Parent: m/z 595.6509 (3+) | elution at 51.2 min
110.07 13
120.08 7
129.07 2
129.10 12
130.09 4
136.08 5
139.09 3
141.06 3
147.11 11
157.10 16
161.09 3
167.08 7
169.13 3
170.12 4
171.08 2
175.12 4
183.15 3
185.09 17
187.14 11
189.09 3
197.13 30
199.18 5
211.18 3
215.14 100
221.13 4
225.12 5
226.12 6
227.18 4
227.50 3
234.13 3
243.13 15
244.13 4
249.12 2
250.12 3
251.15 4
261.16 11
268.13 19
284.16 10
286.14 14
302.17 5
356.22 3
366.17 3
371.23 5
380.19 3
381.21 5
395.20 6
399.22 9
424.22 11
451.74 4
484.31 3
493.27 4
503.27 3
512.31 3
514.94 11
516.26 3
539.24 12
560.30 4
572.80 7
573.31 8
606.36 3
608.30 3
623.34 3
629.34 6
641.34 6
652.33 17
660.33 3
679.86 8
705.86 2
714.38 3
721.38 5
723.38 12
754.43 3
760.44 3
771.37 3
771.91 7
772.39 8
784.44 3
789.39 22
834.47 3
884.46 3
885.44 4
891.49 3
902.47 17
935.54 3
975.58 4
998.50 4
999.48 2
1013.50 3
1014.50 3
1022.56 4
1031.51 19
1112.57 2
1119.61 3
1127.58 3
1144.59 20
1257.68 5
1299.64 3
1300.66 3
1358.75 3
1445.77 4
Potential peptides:
- ELPSTLLELHLDYNK [0.99]
Modified residues: none
Theoretical neutral mass: 1783.9356 Da
Precursor error: -2.7 ppm
Intensity explained: 75%
Organism: Bos taurus
Observed mass: 1783.931 Da
Order taken from the database: E1-L2
Fragment matches:
m/z 110.07: immonium H
m/z 129.10: y1-H2O
m/z 130.09: y1-NH3
m/z 136.08: immonium Y
m/z 147.11: y1
m/z 157.10: internal PS-CO
m/z 161.09: internal ST-CO
m/z 167.08: internal PS-H2O
m/z 171.08: internal ST-H2O
m/z 185.09: internal PS
m/z 189.09: internal ST
m/z 199.18: internal LL-CO
m/z 215.14: a2
m/z 225.12: b2-H2O
m/z 227.18: internal LL
m/z 243.13: b2
m/z 251.15: internal LH
m/z 261.16: y2
m/z 268.13: internal PST-H2O
m/z 284.16: internal STL-H2O
m/z 286.14: internal PST
m/z 302.17: internal STL
m/z 356.22: internal LLE
m/z 366.17: internal HLD
m/z 380.19: internal ELH
m/z 395.20: y6++
m/z 399.22: internal LPST
m/z 424.22: y3
m/z 451.74: y7++
m/z 493.27: internal LELH
m/z 512.31: internal PSTLL
m/z 514.94: y13+++
m/z 516.26: y8++
m/z 539.24: y4
m/z 572.80: y9++
m/z 573.31: y9++ isotope
m/z 623.34: b6-H2O
m/z 629.34: y10++
m/z 641.34: b6
m/z 652.33: y5
m/z 679.86: y11++
m/z 714.38: y12-H2O++
m/z 723.38: y12++
m/z 754.43: b7
m/z 771.37: y6-H2O
m/z 771.91: y13++
m/z 789.39: y6
m/z 884.46: y7-H2O
m/z 885.44: y7-NH3
m/z 902.47: y7
m/z 1013.50: y8-H2O
m/z 1014.50: y8-H2O isotope
m/z 1031.51: y8
m/z 1127.58: y9-NH3
m/z 1144.59: y9
m/z 1257.68: y10
m/z 1445.77: y12

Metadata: The specimen is from Bos taurus. Protein digestion was performed with trypsin. The instrument was Q Exactive HF, and the fragmentation method was HCD.